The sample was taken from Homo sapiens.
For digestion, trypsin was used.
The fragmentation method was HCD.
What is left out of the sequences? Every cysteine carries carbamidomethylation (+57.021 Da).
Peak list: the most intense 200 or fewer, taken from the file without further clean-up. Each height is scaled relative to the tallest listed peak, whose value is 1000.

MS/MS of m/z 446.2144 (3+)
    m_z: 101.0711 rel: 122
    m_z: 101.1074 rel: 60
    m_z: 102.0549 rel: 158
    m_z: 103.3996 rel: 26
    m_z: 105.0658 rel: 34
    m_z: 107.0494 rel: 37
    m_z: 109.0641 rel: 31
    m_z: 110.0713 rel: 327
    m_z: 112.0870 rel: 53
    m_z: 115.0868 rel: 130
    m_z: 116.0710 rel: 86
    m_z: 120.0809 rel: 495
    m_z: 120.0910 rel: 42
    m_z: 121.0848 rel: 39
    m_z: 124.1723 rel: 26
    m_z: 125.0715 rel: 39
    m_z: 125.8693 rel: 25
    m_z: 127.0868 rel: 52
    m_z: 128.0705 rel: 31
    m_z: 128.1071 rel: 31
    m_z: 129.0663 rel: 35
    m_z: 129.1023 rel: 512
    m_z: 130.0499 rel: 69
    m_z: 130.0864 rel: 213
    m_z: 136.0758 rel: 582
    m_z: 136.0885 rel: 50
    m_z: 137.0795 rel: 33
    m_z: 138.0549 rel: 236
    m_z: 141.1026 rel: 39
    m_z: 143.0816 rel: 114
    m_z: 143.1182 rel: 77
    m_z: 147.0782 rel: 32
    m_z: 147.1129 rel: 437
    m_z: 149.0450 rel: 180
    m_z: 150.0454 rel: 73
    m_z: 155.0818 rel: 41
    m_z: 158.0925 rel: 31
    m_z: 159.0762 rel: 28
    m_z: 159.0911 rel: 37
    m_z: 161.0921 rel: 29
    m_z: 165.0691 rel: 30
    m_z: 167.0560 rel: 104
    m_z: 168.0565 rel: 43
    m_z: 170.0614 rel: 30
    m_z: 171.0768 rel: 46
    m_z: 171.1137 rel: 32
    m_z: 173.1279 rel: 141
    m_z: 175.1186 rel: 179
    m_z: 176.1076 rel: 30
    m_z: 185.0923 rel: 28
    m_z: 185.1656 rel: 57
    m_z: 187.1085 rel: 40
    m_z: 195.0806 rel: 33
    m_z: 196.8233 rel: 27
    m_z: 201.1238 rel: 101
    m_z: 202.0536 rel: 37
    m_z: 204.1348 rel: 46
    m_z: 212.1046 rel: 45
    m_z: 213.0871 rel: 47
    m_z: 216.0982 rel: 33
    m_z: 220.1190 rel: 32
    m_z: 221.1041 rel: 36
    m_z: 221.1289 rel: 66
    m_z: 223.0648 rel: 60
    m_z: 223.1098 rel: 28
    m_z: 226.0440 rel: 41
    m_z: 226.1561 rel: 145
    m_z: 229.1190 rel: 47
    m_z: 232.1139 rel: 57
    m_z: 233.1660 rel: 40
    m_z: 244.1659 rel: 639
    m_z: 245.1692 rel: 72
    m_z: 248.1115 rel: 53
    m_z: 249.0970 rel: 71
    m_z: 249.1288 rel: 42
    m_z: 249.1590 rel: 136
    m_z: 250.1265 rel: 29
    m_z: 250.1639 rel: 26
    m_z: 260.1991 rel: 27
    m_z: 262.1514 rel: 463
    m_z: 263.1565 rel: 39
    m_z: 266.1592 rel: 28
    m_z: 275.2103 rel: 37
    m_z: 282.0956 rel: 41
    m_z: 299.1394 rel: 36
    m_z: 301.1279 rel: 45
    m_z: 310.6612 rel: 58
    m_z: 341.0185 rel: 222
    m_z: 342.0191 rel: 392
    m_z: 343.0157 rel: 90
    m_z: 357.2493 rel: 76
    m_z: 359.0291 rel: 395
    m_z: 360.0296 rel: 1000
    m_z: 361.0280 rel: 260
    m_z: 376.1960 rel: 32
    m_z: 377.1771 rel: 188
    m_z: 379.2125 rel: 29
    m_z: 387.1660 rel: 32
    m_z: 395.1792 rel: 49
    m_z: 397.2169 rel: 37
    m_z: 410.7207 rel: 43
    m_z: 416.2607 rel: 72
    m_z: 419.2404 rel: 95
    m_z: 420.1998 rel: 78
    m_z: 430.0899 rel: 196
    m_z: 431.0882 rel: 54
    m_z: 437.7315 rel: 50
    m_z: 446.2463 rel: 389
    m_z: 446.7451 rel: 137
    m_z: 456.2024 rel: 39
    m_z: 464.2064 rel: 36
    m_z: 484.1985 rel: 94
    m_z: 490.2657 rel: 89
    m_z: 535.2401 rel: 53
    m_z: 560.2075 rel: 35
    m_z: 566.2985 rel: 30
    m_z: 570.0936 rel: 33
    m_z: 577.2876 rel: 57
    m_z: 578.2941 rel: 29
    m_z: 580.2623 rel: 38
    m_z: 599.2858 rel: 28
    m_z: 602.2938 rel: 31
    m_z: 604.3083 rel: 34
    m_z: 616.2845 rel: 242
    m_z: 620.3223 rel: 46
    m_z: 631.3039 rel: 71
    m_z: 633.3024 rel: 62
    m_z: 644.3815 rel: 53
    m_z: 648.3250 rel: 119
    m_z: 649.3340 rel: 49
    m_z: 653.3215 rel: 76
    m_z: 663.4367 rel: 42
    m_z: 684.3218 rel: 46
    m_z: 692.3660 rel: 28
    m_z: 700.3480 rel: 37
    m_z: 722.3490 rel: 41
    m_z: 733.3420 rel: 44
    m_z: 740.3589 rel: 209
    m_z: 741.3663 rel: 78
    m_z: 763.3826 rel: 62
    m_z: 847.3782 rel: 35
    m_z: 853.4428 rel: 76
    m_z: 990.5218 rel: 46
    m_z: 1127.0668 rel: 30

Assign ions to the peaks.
[(175.1186, "y1"), (262.1514, "y2"), (377.1771, "y3"), (490.2657, "y4"), (653.3215, "y5"), (740.3589, "y6"), (853.4428, "y7"), (633.3024, "y10 2+"), (484.1985, "b4"), (299.1394, "b5 2+"), (684.3218, "b6"), (847.3782, "b7"), (158.0925, "y1-NH3"), (722.3490, "y6-H2O"), (155.0818, "b2-CH4SO"), (420.1998, "b4-CH4SO"), (580.2623, "b5-NH3"), (456.2024, "a4"), (379.2125, "int. QHI"), (101.0711, "imm. Q"), (110.0713, "imm. H"), (112.0870, "imm. R-NH3"), (136.0758, "imm. Y"), (137.0795, "imm. Y isotope"), (263.1565, "y2 isotope"), (741.3663, "y6 isotope")]

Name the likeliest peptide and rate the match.
AM[+15.9949]QHISYLN[+0.9840]SR - 98%